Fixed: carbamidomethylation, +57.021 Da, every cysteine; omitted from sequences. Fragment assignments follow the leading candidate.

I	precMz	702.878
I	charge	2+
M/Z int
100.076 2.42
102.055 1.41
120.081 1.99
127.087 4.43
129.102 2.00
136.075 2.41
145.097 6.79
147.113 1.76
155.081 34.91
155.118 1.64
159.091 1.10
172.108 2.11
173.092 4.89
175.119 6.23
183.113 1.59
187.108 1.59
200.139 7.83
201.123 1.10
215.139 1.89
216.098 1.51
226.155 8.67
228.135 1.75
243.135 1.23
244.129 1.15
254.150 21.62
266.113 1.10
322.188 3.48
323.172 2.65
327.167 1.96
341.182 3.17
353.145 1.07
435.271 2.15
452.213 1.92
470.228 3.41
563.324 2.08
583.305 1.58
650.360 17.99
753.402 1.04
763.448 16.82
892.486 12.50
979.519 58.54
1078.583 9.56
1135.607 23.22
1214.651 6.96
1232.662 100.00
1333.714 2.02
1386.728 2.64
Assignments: y1 = 175.12 | y2 = 322.19 | y3 = 435.27 | y4 = 563.32 | y5 = 650.36 | y6 = 763.45 | y7 = 892.49 | y8 = 979.52 | y9 = 1078.58 | y10 = 1135.61 | y11 = 1232.66 | y12 = 1333.71 | b2 = 173.09 | b4 = 327.17 | y11-H2O = 1214.65 | b2-H2O = 155.08 | a2 = 145.10 | LS-H2O internal = 183.11 | VS internal = 187.11 | LS internal = 201.12 | EL-CO internal = 215.14 | SQ internal = 216.10 | EL internal = 243.14 | GVS internal = 244.13 | PGV internal = 254.15 | PGVS internal = 341.18 | PGVSEL internal = 583.31 | E immonium = 102.06 | F immonium = 120.08
Potential peptides:
  ATPGVSELSQLFR | 99%
PTMs: none
Calculated monoisotopic mass: 1403.7409 Da
Intensity explained: 88%
Bond coverage: 12 of 12
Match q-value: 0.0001
From protein: Apolipoprotein Bb, tandem duplicate 1 isoform X1 (apobb.1, A0A8M2B7H0)
Residues: 3520-3532
Protein's organism: Danio rerio

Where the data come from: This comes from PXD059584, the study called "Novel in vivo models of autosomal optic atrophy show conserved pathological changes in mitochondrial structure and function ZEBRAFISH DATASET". Sample organism: Danio rerio. Sample conditions: material: larval heads. Protease used: trypsin. Data acquired on Q Exactive. The software merged each recognised isotope cluster into one peak at charge 1.